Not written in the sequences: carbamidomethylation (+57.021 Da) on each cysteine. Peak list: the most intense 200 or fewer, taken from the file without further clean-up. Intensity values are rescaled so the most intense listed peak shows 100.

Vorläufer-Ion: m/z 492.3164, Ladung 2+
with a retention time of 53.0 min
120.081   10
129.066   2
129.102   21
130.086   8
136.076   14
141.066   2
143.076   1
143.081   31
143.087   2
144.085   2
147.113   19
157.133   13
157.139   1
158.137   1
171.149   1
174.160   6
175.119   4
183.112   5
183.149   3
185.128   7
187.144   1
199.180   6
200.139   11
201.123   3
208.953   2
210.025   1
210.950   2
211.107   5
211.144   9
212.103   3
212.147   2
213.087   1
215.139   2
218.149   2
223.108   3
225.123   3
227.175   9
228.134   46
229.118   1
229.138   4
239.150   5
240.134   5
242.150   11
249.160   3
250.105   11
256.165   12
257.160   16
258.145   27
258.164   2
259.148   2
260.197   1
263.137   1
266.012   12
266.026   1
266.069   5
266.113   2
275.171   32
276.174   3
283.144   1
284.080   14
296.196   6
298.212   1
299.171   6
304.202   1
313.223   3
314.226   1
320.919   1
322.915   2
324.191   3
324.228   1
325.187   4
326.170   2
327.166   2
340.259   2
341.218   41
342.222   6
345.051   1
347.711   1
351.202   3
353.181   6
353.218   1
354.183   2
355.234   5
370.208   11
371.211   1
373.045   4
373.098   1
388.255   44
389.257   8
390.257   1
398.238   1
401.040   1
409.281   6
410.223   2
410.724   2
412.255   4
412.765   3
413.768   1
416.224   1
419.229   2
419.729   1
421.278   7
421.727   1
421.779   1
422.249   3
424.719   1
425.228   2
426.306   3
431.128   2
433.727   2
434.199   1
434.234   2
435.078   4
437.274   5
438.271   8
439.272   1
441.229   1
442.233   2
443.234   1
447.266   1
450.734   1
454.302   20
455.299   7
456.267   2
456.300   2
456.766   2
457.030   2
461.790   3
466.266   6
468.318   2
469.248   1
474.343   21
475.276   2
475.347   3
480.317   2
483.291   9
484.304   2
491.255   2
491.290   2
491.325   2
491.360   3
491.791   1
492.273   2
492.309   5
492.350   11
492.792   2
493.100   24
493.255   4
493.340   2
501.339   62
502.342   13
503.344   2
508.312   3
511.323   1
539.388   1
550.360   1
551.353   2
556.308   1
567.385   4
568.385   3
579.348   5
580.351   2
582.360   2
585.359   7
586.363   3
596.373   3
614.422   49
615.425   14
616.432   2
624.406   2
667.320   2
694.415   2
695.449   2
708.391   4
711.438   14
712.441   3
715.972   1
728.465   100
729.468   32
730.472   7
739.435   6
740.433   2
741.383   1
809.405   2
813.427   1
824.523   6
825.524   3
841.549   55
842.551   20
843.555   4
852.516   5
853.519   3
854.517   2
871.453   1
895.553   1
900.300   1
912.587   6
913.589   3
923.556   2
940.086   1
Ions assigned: 147.113 is y_1 +K | 275.171 is y_2 +Q | 388.255 is y_3 +I | 501.339 is y_4 +L | 614.422 is y_5 +I | 728.465 is y_6 +N | 841.549 is y_7 +L | 421.278 is y_7(2+) | 912.587 is y_8 +A | 143.081 is b_2 +AA | 256.165 is b_3 +L | 370.208 is b_4 +N | 483.291 is b_5 +I | 596.373 is b_6 +L | 129.102 is y_1-H2O | 130.086 is y_1-NH3 | 257.160 is y_2-H2O | 258.145 is y_2-NH3 | 711.438 is y_6-NH3 | 824.523 is y_7-NH3 | 412.765 is y_7-NH3(2+) | 895.553 is y_8-NH3 | 353.181 is b_4-NH3 | 466.266 is b_5-NH3 | 579.348 is b_6-NH3 | 455.299 is a_5 | 568.385 is a_6 | 157.133 is AL-CO internal | 185.128 is AL internal | 199.180 is IL-CO internal | 200.139 is LN-CO internal | 227.175 is IL internal | 228.134 is LN internal | 242.150 is IQ internal | 299.171 is ALN internal | 340.259 is ILI internal | 341.218 is LNI internal | 355.234 is LIQ internal | 412.255 is ALNI internal | 454.302 is LNIL internal | 468.318 is ILIQ internal | 144.085 is b_2 M+1 | 158.137 is AL-CO internal M+1 | 229.138 is LN internal M+1 | 258.164 is y_2-H2O M+1 | 259.148 is y_2-NH3 M+1 | 276.174 is y_2 M+1 | 342.222 is LNI internal M+1 | 354.183 is b_4-NH3 M+1 | 371.211 is b_4 M+1 | 389.257 is y_3 M+1 | 390.257 is y_3 M+2 | 421.779 is y_7(2+) M+1 | 456.300 is a_5 M+1 | 502.342 is y_4 M+1 | 503.344 is y_4 M+2 | 580.351 is b_6-NH3 M+1 | 615.425 is y_5 M+1 | 616.432 is y_5 M+2 | 712.441 is y_6-NH3 M+1 | 729.468 is y_6 M+1 | 730.472 is y_6 M+2 | 825.524 is y_7-NH3 M+1 | 842.551 is y_7 M+1 | 843.555 is y_7 M+2 | 913.589 is y_8 M+1
Leading candidate: AALNILIQK
How sure: very high
Modified residues: none; Monoisotopic mass: 982.6175 Da; Mass error: +0.7 ppm; Matched intensity: 68%; Bonds covered: 8 of 8; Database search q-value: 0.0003; Source protein: Lipase 4 (LIP4, Q9P8W1); Protein positions: 428-436; Protein's organism: Candida albicans; Measured neutral mass: 982.618 Da; Order taken from the database: none

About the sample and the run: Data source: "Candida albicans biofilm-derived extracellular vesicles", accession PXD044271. Sample from Candida albicans. Conditions of this sample: strain: SC5314; material: biofilm-derived extracellular vesicles; medium: RPMI 1640 with HEPES; time: 48 h biofilm growth. enzyme=trypsin. The measurements were made on Q Exactive HF.